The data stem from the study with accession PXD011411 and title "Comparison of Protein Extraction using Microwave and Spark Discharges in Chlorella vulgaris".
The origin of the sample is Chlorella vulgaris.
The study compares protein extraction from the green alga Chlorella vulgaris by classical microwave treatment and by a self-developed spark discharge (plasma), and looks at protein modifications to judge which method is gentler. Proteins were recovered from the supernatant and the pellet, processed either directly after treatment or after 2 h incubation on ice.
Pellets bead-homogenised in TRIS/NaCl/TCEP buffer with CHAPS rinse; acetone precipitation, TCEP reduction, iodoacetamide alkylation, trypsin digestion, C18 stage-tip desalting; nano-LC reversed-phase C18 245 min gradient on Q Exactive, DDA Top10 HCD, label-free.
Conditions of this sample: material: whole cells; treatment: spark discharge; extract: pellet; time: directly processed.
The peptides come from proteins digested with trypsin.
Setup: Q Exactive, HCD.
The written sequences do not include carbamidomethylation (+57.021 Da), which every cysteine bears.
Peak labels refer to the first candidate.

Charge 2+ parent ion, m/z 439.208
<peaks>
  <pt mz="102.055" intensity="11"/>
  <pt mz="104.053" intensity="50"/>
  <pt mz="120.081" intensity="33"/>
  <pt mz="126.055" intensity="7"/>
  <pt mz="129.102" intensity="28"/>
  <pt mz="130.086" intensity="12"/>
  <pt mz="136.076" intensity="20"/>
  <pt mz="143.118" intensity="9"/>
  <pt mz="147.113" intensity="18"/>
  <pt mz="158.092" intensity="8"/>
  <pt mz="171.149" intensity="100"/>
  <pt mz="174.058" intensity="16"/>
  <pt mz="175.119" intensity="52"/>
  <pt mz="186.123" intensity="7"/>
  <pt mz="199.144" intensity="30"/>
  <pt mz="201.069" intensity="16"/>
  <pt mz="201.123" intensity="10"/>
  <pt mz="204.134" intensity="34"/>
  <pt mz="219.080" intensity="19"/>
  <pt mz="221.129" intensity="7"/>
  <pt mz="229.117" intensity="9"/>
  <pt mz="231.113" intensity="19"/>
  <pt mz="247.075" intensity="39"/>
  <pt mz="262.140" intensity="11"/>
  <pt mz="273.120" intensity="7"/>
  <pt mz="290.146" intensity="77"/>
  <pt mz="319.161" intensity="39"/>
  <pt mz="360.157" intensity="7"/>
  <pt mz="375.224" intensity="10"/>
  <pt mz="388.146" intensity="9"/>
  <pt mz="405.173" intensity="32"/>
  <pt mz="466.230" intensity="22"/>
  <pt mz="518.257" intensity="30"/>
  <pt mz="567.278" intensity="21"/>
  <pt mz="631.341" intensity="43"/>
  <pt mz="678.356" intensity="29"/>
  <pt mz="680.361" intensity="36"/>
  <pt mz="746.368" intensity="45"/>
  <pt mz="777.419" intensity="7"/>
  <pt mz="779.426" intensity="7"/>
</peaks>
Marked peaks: y(1) +R = 175.119 | y(2) +D = 290.146 | y(3) +D = 405.173 | y(4) +I = 518.257 | y(5) +L = 631.341 | y(6) +D = 746.368 | b(2) +MD = 247.075 | b(3) +L = 360.157 | y(1)-NH3 = 158.092 | y(2)-NH3 = 273.120 | y(3)-NH3 = 388.146 | a(2) = 219.080 | DL-CO internal = 201.123 | DL internal = 229.117 | imm M = 104.053
Proposed sequence: MDLIDDR
Match probability: 99%
Chemical formula: C35H60N10O14S | Share of listed intensity explained: 44% | Backbone bonds with an ion: 6 of 6 | Species: Chlorella vulgaris | Termini: one end was not made by the enzyme | Order taken from the database: none